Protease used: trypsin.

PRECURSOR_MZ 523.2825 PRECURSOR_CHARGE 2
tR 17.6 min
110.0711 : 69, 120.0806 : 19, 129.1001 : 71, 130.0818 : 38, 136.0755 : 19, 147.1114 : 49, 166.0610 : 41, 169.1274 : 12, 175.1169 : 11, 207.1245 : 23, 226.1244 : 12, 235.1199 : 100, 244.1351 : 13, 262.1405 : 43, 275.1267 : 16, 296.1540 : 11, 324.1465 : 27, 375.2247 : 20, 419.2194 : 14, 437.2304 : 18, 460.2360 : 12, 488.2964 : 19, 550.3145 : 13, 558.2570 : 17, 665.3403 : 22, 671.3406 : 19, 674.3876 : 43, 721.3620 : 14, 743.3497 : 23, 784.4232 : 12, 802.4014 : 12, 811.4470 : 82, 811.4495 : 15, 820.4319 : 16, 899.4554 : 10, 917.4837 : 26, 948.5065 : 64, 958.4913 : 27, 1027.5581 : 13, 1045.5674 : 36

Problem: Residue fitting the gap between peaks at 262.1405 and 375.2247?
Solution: gap=113.0842; residue=leucine or isoleucine (L/I); residue mass=113.0841

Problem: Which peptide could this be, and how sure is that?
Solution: PHHWLLDK
Estimated confidence: near certain, 99%

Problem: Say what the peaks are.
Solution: 235.1199 = b2, 811.4470 = y6, 110.0711 = imm H, 948.5065 = y7, 147.1114 = y1, 262.1405 = y2, 674.3876 = y5, 324.1465 = internal-HW, 207.1245 = a2, 375.2247 = y3, 671.3406 = b5, 437.2304 = internal-HWL, 558.2570 = b4, 275.1267 = internal-HH, 550.3145 = internal-HWLL, 784.4232 = b6, 899.4554 = b7